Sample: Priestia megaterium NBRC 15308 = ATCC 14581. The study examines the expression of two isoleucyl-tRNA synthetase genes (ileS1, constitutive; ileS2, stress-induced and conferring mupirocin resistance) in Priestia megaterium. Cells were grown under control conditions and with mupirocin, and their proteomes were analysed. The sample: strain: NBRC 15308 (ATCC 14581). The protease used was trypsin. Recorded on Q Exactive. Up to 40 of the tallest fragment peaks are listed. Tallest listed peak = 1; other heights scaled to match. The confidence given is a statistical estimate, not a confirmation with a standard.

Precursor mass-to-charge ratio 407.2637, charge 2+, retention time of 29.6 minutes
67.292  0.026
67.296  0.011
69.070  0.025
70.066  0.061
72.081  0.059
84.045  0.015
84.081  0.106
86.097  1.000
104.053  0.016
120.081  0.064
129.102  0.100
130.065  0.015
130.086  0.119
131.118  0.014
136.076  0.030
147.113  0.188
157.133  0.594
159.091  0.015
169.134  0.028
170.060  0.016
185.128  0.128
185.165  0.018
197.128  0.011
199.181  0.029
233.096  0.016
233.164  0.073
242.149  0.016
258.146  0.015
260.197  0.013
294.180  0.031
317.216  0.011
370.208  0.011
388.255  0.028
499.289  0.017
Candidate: ALIQAGIK (0.70); else AIIQAGIK (0.25)
Ions assigned, assuming the first: L/I immonium = 86.097 | a2+ = 157.133 | y1+ = 147.113 | b2+ = 185.128 | y1-NH3+ = 130.086 | K-NH3 immonium = 84.081 | y1-H2O+ = 129.102 | y4+ = 388.255 | y5-NH3+ = 499.289 | int IQ = 242.149 | Q-NH3 immonium = 84.045 | y2+ = 260.197 | y3+ = 317.216 | int IQAG = 370.208